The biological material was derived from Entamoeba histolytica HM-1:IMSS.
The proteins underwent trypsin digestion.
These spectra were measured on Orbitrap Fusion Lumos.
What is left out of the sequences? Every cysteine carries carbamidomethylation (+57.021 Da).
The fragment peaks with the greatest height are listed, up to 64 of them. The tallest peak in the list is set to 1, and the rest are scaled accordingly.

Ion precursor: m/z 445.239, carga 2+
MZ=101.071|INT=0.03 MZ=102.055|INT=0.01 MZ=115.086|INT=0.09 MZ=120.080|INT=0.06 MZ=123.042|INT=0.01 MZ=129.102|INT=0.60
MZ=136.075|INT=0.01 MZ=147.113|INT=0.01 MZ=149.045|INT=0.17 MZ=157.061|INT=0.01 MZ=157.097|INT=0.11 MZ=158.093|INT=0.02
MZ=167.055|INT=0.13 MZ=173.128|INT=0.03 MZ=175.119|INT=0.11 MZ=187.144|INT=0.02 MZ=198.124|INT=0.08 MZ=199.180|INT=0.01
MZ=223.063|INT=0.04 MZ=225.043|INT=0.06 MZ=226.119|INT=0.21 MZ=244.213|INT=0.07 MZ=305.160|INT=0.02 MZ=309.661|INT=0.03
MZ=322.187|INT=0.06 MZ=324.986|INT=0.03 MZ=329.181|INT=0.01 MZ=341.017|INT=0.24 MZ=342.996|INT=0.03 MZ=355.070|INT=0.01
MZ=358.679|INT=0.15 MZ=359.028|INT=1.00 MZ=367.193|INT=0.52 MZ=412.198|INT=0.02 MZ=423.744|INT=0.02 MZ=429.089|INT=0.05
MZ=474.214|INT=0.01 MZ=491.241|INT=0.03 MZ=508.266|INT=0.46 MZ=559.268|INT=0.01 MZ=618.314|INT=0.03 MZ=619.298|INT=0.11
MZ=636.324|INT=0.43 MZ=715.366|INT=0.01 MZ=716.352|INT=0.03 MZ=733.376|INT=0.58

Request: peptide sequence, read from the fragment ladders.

The precursor at m/z 445.239, charge 2+, has a neutral mass of 888.463 Da.

The y ions, taken from the C-terminus, build up from water plus a proton (19.018):
y1 175.119: +156.101 = R
y2 322.187: +147.068 = F
y3 508.266: +186.079 = W
y4 636.324: +128.058 = Q
y5 733.376: +97.052 = P
Remaining mass between the last y ion and MH+: 156.09 = a gap (could be R, or G + V, in either order)

What the steps support is [156.09]PQWFR; they leave the rest open.

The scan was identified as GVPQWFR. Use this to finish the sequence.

GV weighs 156.090, for the gap of 156.09.
Calculated mass 888.461 Da; observed 888.463 Da.

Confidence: 99%
Ions assigned: {"imm Q": 101.071, "imm F": 120.080, "a(2)": 129.102, "b(2)": 157.097, "y(1)-NH3": 158.093, "y(1)": 175.119, "internal-PQ-CO": 198.124, "internal-PQ": 226.119, "y(2)-NH3": 305.160, "y(2)": 322.187, "y(5)-NH3(2+)": 358.679, "y(5)(2+)": 367.193, "internal-PQW": 412.198, "y(3)-NH3": 491.241, "y(3)": 508.266, "internal-PQWF": 559.268, "y(4)-H2O": 618.314, "y(4)-NH3": 619.298, "y(4)": 636.324, "y(5)-NH3": 716.352, "y(5)": 733.376}